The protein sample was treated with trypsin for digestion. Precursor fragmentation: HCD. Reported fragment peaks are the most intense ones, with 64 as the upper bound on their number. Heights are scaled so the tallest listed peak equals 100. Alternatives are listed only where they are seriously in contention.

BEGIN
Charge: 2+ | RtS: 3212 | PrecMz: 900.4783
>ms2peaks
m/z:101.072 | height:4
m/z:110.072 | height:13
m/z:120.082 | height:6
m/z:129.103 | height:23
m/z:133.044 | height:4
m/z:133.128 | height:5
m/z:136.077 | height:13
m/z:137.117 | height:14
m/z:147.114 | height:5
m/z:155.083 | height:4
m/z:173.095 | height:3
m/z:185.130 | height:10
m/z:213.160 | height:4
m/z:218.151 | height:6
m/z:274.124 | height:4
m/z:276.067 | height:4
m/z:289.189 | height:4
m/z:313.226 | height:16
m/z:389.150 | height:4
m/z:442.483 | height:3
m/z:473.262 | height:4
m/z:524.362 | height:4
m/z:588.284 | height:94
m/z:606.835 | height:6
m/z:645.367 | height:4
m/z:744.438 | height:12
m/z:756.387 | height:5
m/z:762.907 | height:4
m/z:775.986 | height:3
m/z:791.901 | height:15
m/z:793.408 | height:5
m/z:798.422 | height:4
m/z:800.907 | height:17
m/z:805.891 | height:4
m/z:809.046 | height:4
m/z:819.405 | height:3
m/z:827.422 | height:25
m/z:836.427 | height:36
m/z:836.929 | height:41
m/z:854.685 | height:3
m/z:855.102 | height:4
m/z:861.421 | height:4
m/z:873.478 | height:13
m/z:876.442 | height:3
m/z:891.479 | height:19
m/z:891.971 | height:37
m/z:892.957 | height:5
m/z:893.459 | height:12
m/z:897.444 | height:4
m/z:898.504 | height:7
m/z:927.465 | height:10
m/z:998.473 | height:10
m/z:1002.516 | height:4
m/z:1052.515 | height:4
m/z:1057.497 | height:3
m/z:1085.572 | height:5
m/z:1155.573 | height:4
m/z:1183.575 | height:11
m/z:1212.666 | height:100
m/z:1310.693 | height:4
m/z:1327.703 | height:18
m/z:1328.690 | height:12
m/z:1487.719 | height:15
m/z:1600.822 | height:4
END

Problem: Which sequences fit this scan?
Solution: KALC(cam)DPLEEVREAAAK (almost certain)

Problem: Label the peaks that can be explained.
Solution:
m/z 147.114: y1
m/z 218.151: y2
m/z 289.189: y3
m/z 645.367: y6
m/z 744.438: y7
m/z 873.478: y8
m/z 1002.516: y9
m/z 1212.666: y11
m/z 606.835: y11(2+)
m/z 1327.703: y12
m/z 1487.719: y13
m/z 1600.822: y14
m/z 800.907: y14(2+)
m/z 836.427: y15(2+)
m/z 313.226: b3
m/z 473.262: b4
m/z 588.284: b5
m/z 798.422: b7
m/z 927.465: b8
m/z 1155.573: b10
m/z 756.387: b13(2+)
m/z 791.901: b14(2+)
m/z 827.422: b15(2+)
m/z 129.103: y1-H2O
m/z 891.479: parent-H2O(2+)
m/z 891.971: parent-NH3(2+)
m/z 185.130: internal AL
m/z 274.124: internal LC(cam)
m/z 276.067: internal C(cam)D
m/z 389.150: internal LC(cam)D
m/z 133.044: imm(C(cam))
m/z 836.929: y15(2+) isotope

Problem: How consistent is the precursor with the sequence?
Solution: Calc. m/z 900.4696, error +9.6 ppm.